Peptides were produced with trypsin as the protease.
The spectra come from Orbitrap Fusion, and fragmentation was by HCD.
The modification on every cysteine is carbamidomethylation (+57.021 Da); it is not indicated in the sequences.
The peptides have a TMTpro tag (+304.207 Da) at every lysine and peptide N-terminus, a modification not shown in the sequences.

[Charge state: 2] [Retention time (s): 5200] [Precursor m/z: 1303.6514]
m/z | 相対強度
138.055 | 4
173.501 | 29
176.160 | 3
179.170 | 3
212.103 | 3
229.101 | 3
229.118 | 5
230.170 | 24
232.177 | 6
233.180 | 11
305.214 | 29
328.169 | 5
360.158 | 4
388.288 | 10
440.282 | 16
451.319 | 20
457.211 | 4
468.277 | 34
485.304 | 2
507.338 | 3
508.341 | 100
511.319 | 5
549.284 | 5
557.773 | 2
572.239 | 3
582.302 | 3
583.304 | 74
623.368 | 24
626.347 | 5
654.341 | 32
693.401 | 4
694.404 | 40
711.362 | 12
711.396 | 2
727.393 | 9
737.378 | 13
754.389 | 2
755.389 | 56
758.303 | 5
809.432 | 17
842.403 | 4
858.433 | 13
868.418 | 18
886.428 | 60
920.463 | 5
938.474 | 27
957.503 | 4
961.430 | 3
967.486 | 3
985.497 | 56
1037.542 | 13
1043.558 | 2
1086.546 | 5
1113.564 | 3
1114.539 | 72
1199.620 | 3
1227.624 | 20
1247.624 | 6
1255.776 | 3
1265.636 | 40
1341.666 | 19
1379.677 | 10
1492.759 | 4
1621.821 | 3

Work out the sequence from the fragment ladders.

The precursor sits at m/z 1303.6514 with charge 2+, so the neutral mass is 2605.288 Da.

The y-ion series, read from the C-terminus, with a start of 19.018 (water plus a proton):
y1 451.319: +432.301 = K(+304.21)
y2 508.341: +57.022 = G
y3 623.368: +115.027 = D
y4 694.404: +71.036 = A
y5 809.432: +115.028 = D
y6 938.474: +129.042 = E
y7 1037.542: +99.068 = V
y9 1265.636: +228.094 = a gap that fits D + L/I, or E + V, or M + P, or N + N (order open)
y10 1379.677: +114.041 = N
y11 1492.759: +113.082 = L/I
MH+ exceeds the last y ion by 1113.54, corresponding to a gap, not read here

Series: b; read from: N-terminus; start: a proton (1.007):
b1 468.277: +467.270 = Y with the terminal +304.21
b2 583.304: +115.027 = D
b3 654.341: +71.037 = A
b4 755.389: +101.048 = T
b5 886.428: +131.039 = M
b6 985.497: +99.069 = V
b7 1114.539: +129.042 = E
b8 1227.624: +113.085 = L/I
b9 1341.666: +114.042 = N

That gives YDATMVELN[228.094]VEDADGK; these steps do not settle the rest. Mass does not tell L from I, so L stands for either.

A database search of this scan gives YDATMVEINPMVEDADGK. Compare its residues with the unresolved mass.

The gap of 228.094 is PM, calculated 228.093.
Peptide mass: 2605.290 Da (calculated).

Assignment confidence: 99%
Annotation:
m/z 212.103: int(NP)
m/z 229.101: int(PM)
m/z 229.118: int(VE)
m/z 305.214: intact tag
m/z 328.169: int(PMV)
m/z 360.158: int(MVE)
m/z 440.282: a_1
m/z 451.319: y_1
m/z 457.211: int(PMVE)
m/z 468.277: b_1
m/z 508.341: y_2
m/z 572.239: int(PMVED)
m/z 583.304: b_2
m/z 623.368: y_3
m/z 626.347: a_3
m/z 654.341: b_3
m/z 694.404: y_4
m/z 727.393: a_4
m/z 737.378: b_4-H2O
m/z 755.389: b_4
m/z 809.432: y_5
m/z 858.433: a_5
m/z 868.418: b_5-H2O
m/z 886.428: b_5
m/z 920.463: y_6-H2O
m/z 938.474: y_6
m/z 957.503: a_6
m/z 967.486: b_6-H2O
m/z 985.497: b_6
m/z 1037.542: y_7
m/z 1086.546: a_7
m/z 1114.539: b_7
m/z 1227.624: b_8
m/z 1247.624: y_9-H2O
m/z 1265.636: y_9
m/z 1341.666: b_9
m/z 1379.677: y_10
m/z 1492.759: y_11